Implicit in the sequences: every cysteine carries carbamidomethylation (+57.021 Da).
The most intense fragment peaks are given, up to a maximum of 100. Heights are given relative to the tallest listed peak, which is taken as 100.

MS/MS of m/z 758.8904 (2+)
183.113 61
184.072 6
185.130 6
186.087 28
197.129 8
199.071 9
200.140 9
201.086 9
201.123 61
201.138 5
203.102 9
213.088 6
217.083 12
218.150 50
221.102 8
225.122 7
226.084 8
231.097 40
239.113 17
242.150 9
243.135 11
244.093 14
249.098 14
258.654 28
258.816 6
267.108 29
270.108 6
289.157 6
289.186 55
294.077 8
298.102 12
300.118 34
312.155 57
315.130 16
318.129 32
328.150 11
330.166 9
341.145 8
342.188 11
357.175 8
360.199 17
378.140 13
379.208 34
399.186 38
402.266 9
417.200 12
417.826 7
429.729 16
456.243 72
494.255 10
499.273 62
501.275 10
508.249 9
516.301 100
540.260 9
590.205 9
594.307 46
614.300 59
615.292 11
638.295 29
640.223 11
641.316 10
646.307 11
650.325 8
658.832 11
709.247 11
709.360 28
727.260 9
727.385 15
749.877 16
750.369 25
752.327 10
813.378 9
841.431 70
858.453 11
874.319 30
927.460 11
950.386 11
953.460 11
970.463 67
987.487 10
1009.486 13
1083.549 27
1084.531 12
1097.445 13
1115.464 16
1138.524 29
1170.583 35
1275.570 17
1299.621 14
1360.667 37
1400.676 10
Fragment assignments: 516.301 [y4], 858.453 [y7 +NLD], 429.729 [y7²⁺], 987.487 [y8 +E], 494.255 [y8²⁺], 594.307 [y10²⁺ +SL], 658.832 [y11²⁺ +E], 709.360 [y12²⁺ +T], 201.123 [b2 +VT], 330.166 [b3 +E], 417.200 [b4 +S], 499.273 [y4-NH3], 614.300 [y5-NH3], 727.385 [y6-NH3], 841.431 [y7-NH3], 970.463 [y8-NH3], 1083.549 [y9-NH3], 1170.583 [y10-NH3], 1299.621 [y11-NH3], 650.325 [y11-NH3²⁺], 1400.676 [y12-NH3], 183.113 [b2-H2O], 312.155 [b3-H2O], 399.186 [b4-H2O], 641.316 [b6-H2O], 749.877 [precursor-H2O²⁺], 750.369 [precursor-NH3²⁺], 186.087 [internal NA], 199.071 [internal ES-H2O], 203.102 [internal TE-CO], 213.088 [internal TE-H2O], 217.083 [internal ES], 225.122 [internal LE-H2O], 226.084 [internal EN-H2O], 231.097 [internal TE], 243.135 [internal LE], 244.093 [internal EN], 300.118 [internal TES-H2O], 318.129 [internal TES], 342.188 [internal NAR], 357.175 [internal LEN]
Possible sequences:
1. VTESLENLDNARR: almost certain, 99%
PTMs: none | Molecular formula: C61H105N21O24 | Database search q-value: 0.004 | Residues whose order the peaks leave open: N7-D9, N10-R13
Further peaks fit a co-eluting peptide: LQHEEDESFIAAK/2 at m/z 758.87, with 218.150 [y2], 242.150 [b2], 289.186 [y3], 379.208 [b3], 508.249 [b4], 1009.486 [y9], 1115.464 [b9], 1138.524 [y10]

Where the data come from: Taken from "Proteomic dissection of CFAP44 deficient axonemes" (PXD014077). The sample is from Leishmania mexicana MHOM/GT/2001/U1103. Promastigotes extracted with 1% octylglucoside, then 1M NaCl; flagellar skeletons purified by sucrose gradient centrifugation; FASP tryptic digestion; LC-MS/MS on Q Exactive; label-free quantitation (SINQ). Sample details: strain: MHOM/GT/2001/U1103 Cas9 T7; material: flagellar skeletons (axonemes) of promastigotes; genotype: parental (Cas9 T7); extract: detergent- and salt-insoluble flagellar skeleton fraction. Protease used: trypsin. Recorded with HCD fragmentation (instrument: Q Exactive).